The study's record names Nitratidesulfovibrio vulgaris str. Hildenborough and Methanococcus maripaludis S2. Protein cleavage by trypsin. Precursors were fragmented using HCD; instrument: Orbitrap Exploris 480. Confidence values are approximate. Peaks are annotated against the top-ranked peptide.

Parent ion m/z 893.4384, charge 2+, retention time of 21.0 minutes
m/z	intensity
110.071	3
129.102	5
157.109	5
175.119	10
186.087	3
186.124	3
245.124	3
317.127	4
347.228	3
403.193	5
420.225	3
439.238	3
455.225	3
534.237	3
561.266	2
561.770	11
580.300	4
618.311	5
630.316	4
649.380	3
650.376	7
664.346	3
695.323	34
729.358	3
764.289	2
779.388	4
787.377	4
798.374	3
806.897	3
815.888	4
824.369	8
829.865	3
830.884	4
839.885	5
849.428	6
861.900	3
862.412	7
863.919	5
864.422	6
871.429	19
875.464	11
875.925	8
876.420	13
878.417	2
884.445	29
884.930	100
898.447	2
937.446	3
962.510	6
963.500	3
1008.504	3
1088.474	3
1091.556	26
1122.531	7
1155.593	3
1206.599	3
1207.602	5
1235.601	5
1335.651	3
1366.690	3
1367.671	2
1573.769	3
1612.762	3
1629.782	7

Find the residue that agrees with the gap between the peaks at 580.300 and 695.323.
Gap: 115.023 | Match: aspartate (D) | Residue mass: 115.027

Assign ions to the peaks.
y1 +R at 175.119, y4 +GTS at 420.225, y6 +IM at 664.346, y8 +AN at 849.428, y9 +I at 962.510, y10 +E at 1091.556, y11 +D at 1206.599, y15 at 1629.782, b5 at 580.300, b6 +D at 695.323, b7 +E at 824.369, b8 +I at 937.446, b9 +A at 1008.504, b10 +N at 1122.531, b10++ at 561.770, b11 +I at 1235.601, b11++ at 618.311, y1-H2O at 157.109, y2-NH3 at 245.124, y4-NH3 at 403.193, y5-NH3 at 534.237, y15-NH3 at 1612.762, precursor-H2O++ at 884.445, precursor-NH3++ at 884.930, int. AN at 186.087, Imm-H at 110.071

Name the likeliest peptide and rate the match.
1) RGHTQDEIANIMGTSR [0.99]